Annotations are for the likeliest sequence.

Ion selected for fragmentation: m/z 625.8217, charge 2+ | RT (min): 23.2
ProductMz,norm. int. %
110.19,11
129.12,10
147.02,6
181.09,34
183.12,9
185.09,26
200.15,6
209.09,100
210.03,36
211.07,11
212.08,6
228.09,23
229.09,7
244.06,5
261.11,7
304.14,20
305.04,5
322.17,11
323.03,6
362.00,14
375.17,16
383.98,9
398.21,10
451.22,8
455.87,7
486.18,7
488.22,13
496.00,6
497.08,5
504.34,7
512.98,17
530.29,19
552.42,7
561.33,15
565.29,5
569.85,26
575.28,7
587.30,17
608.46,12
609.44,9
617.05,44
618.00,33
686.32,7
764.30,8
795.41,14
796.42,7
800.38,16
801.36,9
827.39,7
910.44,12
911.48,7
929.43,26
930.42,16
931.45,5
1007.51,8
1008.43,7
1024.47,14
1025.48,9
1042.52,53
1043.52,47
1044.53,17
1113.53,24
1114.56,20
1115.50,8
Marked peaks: 185.09 = y1+ +R(+10.01), 486.18 = y4+ +SVD, 587.30 = y5+ +T, 686.32 = y6+ +V, 800.38 = y7+ +N, 929.43 = y8+ +E, 1042.52 = y9+ +L, 1113.53 = y10+ +A, 209.09 = b2+ +HA, 322.17 = b3+ +L, 451.22 = b4+ +E, 565.29 = b5+ +N, 1024.47 = y9-H2O+, 304.14 = b3-H2O+, 181.09 = a2+, 617.05 = prec-H2O++, 801.36 = y7+ isotope, 930.42 = y8+ isotope, 1114.56 = y10+ isotope
First choice: HALENVTSVDR(+10.01)
ID confidence: very high, 99%
Alternative assignments: none found
Mods: a heavy SILAC label on R11
Formula: C45[13C]6H85N13[15N]4O19
Explained intensity: 46%
Cleavages seen: 8 of 10
Residues the ladder does not order: S8-D10

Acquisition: The sample originates from Saccharomyces cerevisiae. Sample details: material: chromatin fraction. The protease here was trypsin. Setup: Orbitrap Fusion, HCD. Fragments were measured at unit resolution, so match them within 0.5 m/z.